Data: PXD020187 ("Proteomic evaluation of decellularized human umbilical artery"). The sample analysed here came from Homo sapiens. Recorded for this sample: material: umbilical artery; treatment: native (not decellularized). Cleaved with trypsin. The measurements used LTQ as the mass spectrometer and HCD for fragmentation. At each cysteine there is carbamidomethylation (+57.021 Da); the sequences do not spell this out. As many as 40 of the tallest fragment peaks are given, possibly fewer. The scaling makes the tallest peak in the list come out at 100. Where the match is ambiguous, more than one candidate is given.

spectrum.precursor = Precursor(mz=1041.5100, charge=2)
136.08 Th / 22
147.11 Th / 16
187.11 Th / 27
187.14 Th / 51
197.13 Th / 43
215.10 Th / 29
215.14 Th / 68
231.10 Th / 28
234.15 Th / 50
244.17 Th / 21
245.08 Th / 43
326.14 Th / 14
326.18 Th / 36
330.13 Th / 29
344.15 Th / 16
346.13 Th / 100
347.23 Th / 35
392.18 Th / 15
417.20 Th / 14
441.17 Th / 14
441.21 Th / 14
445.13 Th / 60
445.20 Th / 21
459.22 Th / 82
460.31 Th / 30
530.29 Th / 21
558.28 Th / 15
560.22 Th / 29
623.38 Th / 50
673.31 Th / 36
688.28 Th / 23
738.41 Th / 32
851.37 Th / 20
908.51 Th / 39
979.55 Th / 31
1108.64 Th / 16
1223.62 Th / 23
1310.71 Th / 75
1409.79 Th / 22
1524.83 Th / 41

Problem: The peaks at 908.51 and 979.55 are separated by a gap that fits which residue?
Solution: The step is 71.04; alanine (A) has residue mass 71.04 and matches it.

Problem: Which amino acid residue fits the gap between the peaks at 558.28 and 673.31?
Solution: Between the peaks lies a gap of 115.03, matching aspartate (D), for which the residue mass is 115.03.

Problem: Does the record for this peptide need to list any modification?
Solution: None.

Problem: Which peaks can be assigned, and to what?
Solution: [(346.13, "int. TED"), (215.14, "b2"), (187.14, "a2"), (234.15, "y2"), (623.38, "y5"), (197.13, "b2-H2O"), (245.08, "int. ED"), (908.51, "y8"), (673.31, "b6"), (326.18, "b3-H2O"), (347.23, "y3"), (738.41, "y6"), (979.55, "y9"), (460.31, "y4"), (215.10, "int. DV"), (330.13, "int. DVD"), (231.10, "int. TE"), (187.11, "int. VS"), (1223.62, "y11"), (136.08, "immonium Y"), (147.11, "y1"), (392.18, "int. LDY"), (558.28, "b5")]

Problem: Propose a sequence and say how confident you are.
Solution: LTEDVDVSDEAGLDYLLSK [firm, 99%]